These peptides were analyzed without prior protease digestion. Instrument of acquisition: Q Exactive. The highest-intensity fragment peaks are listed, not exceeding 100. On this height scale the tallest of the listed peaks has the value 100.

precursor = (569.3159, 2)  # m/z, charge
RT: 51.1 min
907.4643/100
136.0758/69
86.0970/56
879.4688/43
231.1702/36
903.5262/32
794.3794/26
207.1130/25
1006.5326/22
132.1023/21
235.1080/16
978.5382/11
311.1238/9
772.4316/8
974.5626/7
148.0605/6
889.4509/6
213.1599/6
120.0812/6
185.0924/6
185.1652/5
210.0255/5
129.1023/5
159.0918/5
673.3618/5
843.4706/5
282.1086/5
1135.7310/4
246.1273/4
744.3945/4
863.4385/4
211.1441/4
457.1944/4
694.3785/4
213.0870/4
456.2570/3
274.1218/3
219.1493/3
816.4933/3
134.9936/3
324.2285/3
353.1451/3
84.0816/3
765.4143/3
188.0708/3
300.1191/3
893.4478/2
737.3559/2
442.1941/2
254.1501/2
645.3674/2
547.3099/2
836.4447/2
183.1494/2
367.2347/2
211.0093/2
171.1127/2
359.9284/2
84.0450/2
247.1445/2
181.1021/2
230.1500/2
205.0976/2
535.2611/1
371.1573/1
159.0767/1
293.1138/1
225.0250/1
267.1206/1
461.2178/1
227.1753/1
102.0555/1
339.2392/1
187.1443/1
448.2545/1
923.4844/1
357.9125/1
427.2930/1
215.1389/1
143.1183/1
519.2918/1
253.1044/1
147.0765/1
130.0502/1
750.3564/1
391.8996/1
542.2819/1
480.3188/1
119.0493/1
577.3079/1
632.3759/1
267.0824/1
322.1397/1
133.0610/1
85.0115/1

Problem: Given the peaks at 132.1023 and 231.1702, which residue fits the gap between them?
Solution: The spacing comes out at 99.0679. That corresponds to valine (V), residue mass 99.0684.

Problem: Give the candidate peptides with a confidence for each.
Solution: YASGRTTGIVL - probable

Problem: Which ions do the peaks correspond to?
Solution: 86.0970 = imm(L/I), 132.1023 = y1, 136.0758 = imm(Y), 143.1183 = internal GI-28, 159.0767 = internal AS, 171.1127 = internal GI, 207.1130 = a2, 213.1599 = y2-18, 231.1702 = y2, 235.1080 = b2, 322.1397 = b3, 535.2611 = b5, 737.3559 = b7, 794.3794 = b8, 816.4933 = y8, 879.4688 = a9, 889.4509 = b9-18, 903.5262 = y9, 907.4643 = b9, 974.5626 = y10, 978.5382 = a10, 1006.5326 = b10

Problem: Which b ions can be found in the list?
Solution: b2, b3, b5, b7, b8, b9 and b10.

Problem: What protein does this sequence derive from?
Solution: Intraflagellar transport protein 56 (GEV33_011209, A0A8J6HBF3), residues 144 to 154; number of other genes with the same peptide: 1.

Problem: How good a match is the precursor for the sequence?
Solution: m/z calculated: 569.3168. Resulting error: -1.5 ppm.

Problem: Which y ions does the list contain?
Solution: y1, y2, y8, y9 and y10.